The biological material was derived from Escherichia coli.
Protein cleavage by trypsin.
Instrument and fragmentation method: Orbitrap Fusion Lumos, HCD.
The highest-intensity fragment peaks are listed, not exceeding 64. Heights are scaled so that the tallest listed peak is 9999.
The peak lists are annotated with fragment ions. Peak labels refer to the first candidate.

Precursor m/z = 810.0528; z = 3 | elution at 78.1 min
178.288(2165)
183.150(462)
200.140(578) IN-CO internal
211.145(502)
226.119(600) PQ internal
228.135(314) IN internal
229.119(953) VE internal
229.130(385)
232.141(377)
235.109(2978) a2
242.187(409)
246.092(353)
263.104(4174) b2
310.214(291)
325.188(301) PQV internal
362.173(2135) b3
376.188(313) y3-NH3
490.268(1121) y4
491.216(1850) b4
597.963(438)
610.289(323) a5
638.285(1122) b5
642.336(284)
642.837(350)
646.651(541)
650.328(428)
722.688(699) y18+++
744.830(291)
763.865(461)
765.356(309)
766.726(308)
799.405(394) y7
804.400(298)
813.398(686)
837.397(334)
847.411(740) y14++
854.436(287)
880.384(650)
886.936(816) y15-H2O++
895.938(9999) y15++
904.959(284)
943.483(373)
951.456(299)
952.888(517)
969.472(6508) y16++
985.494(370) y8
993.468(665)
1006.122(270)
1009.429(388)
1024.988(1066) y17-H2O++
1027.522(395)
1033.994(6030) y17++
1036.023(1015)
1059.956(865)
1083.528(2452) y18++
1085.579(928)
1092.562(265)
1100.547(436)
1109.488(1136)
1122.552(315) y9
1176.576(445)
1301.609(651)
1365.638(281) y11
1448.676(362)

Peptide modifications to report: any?
No modification to report.

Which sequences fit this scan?
DFVEFPSQINEHWATHPQVF (prob. 0.99)